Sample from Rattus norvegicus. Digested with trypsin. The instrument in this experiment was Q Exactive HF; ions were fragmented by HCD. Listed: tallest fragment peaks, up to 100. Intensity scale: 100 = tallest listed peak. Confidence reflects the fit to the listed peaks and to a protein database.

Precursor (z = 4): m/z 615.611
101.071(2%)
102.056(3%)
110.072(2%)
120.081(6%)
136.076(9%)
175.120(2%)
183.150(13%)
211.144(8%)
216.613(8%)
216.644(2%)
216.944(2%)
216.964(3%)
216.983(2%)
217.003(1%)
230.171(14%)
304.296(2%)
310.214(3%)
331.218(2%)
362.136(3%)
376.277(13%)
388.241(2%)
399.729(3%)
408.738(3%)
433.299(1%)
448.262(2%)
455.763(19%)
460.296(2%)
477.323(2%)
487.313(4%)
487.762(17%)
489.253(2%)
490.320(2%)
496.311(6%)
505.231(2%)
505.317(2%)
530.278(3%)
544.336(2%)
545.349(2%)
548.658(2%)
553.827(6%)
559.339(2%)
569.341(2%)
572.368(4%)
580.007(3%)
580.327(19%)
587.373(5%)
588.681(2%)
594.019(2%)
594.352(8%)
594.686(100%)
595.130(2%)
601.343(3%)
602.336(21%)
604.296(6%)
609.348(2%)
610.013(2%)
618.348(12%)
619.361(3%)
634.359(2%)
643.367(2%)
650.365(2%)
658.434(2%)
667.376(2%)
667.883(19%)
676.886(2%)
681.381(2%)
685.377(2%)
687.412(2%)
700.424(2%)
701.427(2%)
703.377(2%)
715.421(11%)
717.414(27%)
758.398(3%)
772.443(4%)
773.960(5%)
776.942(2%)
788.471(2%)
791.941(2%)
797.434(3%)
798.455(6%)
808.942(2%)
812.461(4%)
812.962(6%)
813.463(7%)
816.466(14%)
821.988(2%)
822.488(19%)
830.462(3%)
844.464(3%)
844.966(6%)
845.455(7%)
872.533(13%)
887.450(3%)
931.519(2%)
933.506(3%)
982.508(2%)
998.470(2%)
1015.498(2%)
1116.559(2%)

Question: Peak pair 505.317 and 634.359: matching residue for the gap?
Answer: The spacing comes out at 129.042. That corresponds to glutamate (E), residue mass 129.043.

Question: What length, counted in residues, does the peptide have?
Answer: The peptide has 16 residues.

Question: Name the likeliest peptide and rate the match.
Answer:
1) (tmt)-SAVDLTPIVVEDK(tmt)EEK(tmt): confident

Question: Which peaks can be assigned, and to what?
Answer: 717.414 [y8++], 602.336 [b4], 822.488 [y10++], 667.883 [y7++], 816.466 [b6], 230.171 [tag ion], 376.277 [y1], 618.348 [y6++], 715.421 [b5], 798.455 [b6-H2O], 553.827 [y5++], 496.311 [y4++], 773.960 [y9++], 487.313 [b3], 310.214 [int(PIV)], 102.056 [imm. E], 505.317 [y2], 634.359 [y3], 788.471 [a6], 548.658 [y10+++], 388.241 [b2], 331.218 [y4+++], 609.348 [y6-H2O++]
Further peaks fit a co-eluting peptide: (tmt)-DC(cam)VLLQEDFLAHR/3 at m/z 615.66, with 175.120 [y1], 505.231 [b2], 604.296 [b3], 643.367 [y5], 758.398 [y6], 830.462 [b5], 1015.498 [y8]